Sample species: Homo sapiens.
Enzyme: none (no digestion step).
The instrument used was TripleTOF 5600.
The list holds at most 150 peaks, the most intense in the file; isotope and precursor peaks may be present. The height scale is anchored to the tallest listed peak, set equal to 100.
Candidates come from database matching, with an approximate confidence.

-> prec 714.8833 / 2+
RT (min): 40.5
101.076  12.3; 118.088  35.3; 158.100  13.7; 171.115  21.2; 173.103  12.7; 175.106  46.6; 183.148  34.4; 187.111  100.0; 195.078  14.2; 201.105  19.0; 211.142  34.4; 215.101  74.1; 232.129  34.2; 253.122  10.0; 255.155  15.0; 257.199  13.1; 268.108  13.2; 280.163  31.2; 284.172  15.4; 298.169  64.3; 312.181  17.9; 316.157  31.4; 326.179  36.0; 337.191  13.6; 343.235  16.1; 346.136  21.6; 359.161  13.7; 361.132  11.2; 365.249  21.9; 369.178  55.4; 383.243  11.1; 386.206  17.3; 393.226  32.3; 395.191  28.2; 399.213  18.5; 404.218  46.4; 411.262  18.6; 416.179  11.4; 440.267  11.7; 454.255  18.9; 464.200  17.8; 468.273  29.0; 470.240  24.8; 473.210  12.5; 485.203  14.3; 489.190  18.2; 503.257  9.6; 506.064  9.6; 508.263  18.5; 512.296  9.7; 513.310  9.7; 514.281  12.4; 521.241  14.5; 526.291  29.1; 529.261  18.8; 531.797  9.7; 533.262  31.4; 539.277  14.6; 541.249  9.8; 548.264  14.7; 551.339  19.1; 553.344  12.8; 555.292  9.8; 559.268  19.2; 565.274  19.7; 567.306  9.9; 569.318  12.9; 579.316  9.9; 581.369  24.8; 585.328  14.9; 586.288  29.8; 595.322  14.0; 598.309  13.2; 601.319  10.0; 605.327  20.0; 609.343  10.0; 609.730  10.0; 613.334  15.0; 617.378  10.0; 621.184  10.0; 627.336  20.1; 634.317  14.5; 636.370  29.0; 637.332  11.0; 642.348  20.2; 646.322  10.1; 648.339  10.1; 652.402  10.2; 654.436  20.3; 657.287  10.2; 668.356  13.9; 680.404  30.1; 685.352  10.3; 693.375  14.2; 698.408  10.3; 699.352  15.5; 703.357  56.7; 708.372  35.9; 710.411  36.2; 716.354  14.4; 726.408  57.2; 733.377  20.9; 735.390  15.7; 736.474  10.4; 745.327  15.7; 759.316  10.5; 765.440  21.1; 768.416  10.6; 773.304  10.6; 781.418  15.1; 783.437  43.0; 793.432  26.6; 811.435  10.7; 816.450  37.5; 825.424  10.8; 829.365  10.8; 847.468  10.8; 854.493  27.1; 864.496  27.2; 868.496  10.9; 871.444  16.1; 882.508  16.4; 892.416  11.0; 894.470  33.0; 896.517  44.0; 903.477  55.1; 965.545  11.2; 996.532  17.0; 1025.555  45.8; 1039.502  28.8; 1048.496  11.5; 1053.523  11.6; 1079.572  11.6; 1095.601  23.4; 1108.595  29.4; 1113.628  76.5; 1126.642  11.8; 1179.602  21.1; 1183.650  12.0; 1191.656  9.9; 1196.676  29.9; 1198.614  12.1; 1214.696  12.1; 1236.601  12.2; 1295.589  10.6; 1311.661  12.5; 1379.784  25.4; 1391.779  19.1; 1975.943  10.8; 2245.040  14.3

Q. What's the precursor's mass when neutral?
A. The value is 1427.752 Da, the product of (m/z − 1.00728) and 2.

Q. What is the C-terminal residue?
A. Valine (V)

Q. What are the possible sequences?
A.
1. DVTPLSLGIETAGGV, 0.99

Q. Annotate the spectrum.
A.
- y1+, 118.088
- internal LG, 171.115
- y2+, 175.106
- internal PL-CO, 183.148
- a2+, 187.111
- internal PL, 211.142
- b2+, 215.101
- y3+, 232.129
- b3+, 316.157
- internal ETAG, 359.161
- y5-H2O+, 386.206
- b4-H2O+, 395.191
- y5+, 404.218
- internal VTPL, 411.262
- b5-H2O+, 508.263
- b5+, 526.291
- y6+, 533.262
- internal PLSLGI, 581.369
- a6+, 585.328
- b6-H2O+, 595.322
- b6+, 613.334
- y7+, 646.322
- y8-H2O+, 685.352
- a7+, 698.408
- y8+, 703.357
- b7-H2O+, 708.372
- b7+, 726.408
- b8-H2O+, 765.440
- b8+, 783.437
- y9+, 816.450
- b9+, 896.517
- y10+, 903.477
- b10+, 1025.555
- y12-H2O+, 1095.601
- b11-H2O+, 1108.595
- y12+, 1113.628
- b11+, 1126.642
- b12-H2O+, 1179.602
- y13-H2O+, 1196.676
- y13+, 1214.696
- b14+, 1311.661

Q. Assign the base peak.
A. m/z 187.111 is due to a2+, that is, the first 2 residues (DV), charge 1+, minus CO.

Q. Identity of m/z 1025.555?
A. The peak at m/z 1025.555 is assigned to b10+, which represents the first 10 residues (DVTPLSLGIE), charge 1+.

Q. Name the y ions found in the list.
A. y1, y2, y3, y5, y6, y7, y8, y9, y10, y12 and y13.